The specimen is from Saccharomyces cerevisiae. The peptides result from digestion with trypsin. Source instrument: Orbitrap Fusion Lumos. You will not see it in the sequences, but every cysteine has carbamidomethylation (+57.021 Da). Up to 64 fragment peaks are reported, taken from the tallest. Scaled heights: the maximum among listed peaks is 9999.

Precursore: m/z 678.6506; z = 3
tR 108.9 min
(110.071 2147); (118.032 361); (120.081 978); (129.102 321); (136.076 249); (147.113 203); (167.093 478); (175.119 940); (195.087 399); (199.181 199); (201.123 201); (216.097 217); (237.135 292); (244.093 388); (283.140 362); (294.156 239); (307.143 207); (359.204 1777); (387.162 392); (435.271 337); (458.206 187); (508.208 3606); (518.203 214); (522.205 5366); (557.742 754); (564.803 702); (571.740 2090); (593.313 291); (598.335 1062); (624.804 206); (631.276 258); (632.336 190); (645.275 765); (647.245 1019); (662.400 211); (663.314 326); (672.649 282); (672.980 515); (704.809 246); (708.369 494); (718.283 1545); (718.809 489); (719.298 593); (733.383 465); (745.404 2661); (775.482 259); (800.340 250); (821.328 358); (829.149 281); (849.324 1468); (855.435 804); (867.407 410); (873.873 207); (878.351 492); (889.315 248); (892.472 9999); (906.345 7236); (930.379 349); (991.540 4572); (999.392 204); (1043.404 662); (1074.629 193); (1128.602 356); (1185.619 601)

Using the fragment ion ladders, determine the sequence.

The precursor is at m/z 678.6506, its charge is 3+, and its neutral mass is 2032.930 Da.

y ions read from the C-terminal end; the starting point is water plus a proton (19.018):
y1 175.119: +156.101 = R
y3 435.271: +260.152 = maybe F + L/I; order not shown
y4 598.335: +163.064 = Y
y5 745.404: +147.069 = F
y6 892.472: +147.068 = F
y7 991.540: +99.068 = V
y8 1128.602: +137.062 = H
y9 1185.619: +57.017 = G
Interval from the last y ion to the full peptide (MH+): 848.32 = an unread stretch

From a start of one proton (1.007), the b ions read from the N-terminal end:
b(n) 387.162: +386.155 = an unread stretch
b(n) 518.203: +131.041 = M
b(n) 647.245: +129.042 = E
b(n) 718.283: +71.038 = A
b(n) 849.324: +131.041 = M
b(n) 906.345: +57.021 = G
b(n) 1043.404: +137.059 = H

Partial sequence: [gap 386.155]MEAMGHVFFY[gap 260.152]R.

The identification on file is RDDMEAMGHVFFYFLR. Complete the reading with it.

386.155 Da is RDD, whose residues add up to 386.155.
260.152 Da is FL, whose residues add up to 260.152.
The whole peptide comes to 2032.929 Da, against 2032.930 measured.

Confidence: 0.99
Peaks accounted for:
ion	m/z
imm H	110.071
imm F	120.081
imm Y	136.076
int(GH-28)	167.093
y(1)	175.119
int(GH)	195.087
int(HV)	237.135
int(GHV)	294.156
b(3)	387.162
y(3)	435.271
int(FFY)	458.206
b(4)	518.203
b(9)^2	522.205
y(8)^2	564.803
b(10)^2	571.740
y(9)^2	593.313
y(4)	598.335
b(11)^2	645.275
b(5)	647.245
p-18^3	672.649
p-17^3	672.980
b(6)	718.283
b(12)^2	718.809
y(5)	745.404
b(13)^2	800.340
a(7)	821.328
b(7)	849.324
b(14)^2	873.873
a(8)	878.351
b(8)-17	889.315
y(6)	892.472
b(8)	906.345
y(7)	991.540
b(9)	1043.404
y(8)	1128.602
y(9)	1185.619